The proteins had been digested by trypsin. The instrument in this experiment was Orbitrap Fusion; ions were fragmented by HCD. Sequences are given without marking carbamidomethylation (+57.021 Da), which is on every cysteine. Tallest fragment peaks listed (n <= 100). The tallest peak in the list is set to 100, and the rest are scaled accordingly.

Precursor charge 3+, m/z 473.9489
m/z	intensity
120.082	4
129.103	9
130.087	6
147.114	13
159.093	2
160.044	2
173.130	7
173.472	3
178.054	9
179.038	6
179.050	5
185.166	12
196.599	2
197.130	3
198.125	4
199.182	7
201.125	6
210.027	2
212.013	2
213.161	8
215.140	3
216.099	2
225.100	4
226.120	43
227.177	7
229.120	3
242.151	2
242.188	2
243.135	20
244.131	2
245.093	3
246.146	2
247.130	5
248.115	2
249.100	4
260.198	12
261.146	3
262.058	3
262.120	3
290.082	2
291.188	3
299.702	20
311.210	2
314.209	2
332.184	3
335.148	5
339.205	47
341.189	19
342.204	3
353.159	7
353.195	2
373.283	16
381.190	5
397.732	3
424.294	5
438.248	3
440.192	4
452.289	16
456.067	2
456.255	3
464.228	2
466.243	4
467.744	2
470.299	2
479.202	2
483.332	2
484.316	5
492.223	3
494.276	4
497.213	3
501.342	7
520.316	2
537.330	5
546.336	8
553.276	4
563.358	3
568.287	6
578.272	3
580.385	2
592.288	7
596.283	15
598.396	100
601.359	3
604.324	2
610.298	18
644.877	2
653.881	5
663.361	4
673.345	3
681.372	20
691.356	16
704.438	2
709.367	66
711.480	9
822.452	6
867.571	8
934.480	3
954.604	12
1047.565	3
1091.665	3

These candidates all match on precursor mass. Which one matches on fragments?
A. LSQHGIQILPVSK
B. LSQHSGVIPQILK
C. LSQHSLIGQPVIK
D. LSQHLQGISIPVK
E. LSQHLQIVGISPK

Which one? B, LSQHSGVIPQILK. Matching b and y ions: 7 for A, 19 for B, 10 for C, 7 for D and 7 for E.

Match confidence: 99%
Annotated peaks: 129.10 [y(1)-H2O], 130.09 [y(1)-NH3], 147.11 [y(1)], 173.13 [a(2)], 185.17 [int(VI-CO)], 198.13 [int(PQ-CO)], 199.18 [int(IL-CO)], 201.13 [b(2)], 213.16 [int(VI)], 216.10 [int(SQ)], 225.10 [int(HS)], 226.12 [int(PQ)], 227.18 [int(IL)], 242.15 [int(QI)], 242.19 [y(2)-H2O], 244.13 [int(SGV)], 260.20 [y(2)], 291.19 [y(5)-NH3²⁺], 299.70 [y(5)²⁺], 335.15 [int(SQH-H2O)], 339.21 [int(IPQ)], 353.16 [int(SQH)], 373.28 [y(3)], 381.19 [int(HSGV)], 438.25 [a(4)], 440.19 [int(SQHS)], 452.29 [int(IPQI)], 466.24 [b(4)], 483.33 [y(4)-H2O], 484.32 [y(4)-NH3], 501.34 [y(4)], 537.33 [y(10)-H2O²⁺], 546.34 [y(10)²⁺], 553.28 [b(5)], 592.29 [b(6)-H2O], 598.40 [y(5)], 601.36 [y(11)-H2O²⁺], 610.30 [b(6)], 644.88 [y(12)-H2O²⁺], 653.88 [y(12)²⁺], 681.37 [a(7)], 691.36 [b(7)-H2O], 709.37 [b(7)], 711.48 [y(6)], 822.45 [b(8)], 867.57 [y(8)], 954.60 [y(9)], 1047.57 [b(10)], 1091.67 [y(10)]